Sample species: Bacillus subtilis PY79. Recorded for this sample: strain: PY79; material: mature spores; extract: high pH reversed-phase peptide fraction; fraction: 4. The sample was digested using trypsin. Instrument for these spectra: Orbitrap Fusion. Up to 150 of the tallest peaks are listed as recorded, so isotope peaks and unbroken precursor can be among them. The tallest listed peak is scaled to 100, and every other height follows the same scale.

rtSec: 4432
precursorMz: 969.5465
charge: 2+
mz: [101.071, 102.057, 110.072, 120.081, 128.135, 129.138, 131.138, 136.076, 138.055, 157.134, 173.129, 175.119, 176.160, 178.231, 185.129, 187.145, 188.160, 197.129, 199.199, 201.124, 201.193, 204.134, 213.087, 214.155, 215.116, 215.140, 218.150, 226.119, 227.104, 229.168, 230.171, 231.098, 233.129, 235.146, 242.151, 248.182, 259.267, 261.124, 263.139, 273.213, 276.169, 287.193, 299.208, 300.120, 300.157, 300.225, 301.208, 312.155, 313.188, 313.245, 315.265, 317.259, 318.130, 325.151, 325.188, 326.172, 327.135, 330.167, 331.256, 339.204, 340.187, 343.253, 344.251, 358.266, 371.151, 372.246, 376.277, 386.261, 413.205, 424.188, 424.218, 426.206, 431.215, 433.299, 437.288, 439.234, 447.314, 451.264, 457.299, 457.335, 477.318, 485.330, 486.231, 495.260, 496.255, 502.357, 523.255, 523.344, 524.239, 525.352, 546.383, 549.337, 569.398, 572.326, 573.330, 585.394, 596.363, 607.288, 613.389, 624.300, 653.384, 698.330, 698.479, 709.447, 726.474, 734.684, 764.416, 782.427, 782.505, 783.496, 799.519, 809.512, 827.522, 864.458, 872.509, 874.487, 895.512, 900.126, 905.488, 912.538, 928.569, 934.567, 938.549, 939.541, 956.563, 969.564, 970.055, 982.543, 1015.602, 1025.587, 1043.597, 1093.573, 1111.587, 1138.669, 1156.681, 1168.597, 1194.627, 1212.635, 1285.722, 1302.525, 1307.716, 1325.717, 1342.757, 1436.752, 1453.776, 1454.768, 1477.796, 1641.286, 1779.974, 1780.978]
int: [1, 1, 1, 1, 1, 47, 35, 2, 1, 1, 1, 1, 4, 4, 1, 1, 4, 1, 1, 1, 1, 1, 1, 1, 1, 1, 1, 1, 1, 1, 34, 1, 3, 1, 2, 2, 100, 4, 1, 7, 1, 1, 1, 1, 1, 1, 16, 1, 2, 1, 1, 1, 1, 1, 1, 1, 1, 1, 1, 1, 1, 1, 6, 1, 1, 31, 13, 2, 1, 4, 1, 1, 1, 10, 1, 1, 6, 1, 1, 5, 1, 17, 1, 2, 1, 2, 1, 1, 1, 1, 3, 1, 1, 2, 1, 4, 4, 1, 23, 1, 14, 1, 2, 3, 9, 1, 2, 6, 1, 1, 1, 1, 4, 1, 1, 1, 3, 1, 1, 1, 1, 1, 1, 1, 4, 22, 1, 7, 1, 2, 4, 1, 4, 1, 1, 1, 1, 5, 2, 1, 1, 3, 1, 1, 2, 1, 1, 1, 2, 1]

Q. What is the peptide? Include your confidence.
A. [TMT6plex]-AAIQLTESLEGYGK[TMT6plex]
Confidence: high
Lower-ranked matches: none

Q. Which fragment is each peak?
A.
101.071  immonium Q
128.135  reporter
129.138  reporter
131.138  reporter
136.076  immonium Y
157.134  internal-AI-CO
173.129  internal-SL-CO
185.129  internal-AI
187.145  internal-LT-CO
197.129  internal-LT-H2O
201.124  internal-SL
213.087  internal-TE-H2O
214.155  internal-IQ-CO
215.140  internal-LT
230.171  whole tag
231.098  internal-TE
242.151  internal-IQ
273.213  a1
300.120  internal-TES-H2O
300.157  internal-LEG
301.208  b1
312.155  internal-ESL-H2O
313.188  internal-AIQ
318.130  internal-TES
330.167  internal-ESL
344.251  a2
358.266  y1-H2O
372.246  b2
376.277  y1
431.215  internal-LTES
433.299  y2
457.335  a3
485.330  b3
585.394  a4
596.363  y3
613.389  b4
653.384  y4
698.479  a5
709.447  b5-NH3
726.474  b5
764.416  y5-H2O
782.427  y5
809.512  b6-H2O
827.522  b6
895.512  y6
928.569  a7
938.549  b7-H2O
939.541  b7-NH3
956.563  b7
982.543  y7
1015.602  a8
1025.587  b8-H2O
1043.597  b8
1093.573  y8-H2O
1111.587  y8
1138.669  b9-H2O
1156.681  b9
1194.627  y9-H2O
1212.635  y9
1285.722  b10
1307.716  y10-H2O
1325.717  y10
1342.757  b11
1436.752  y11-NH3
1453.776  y11
1454.768  y11+i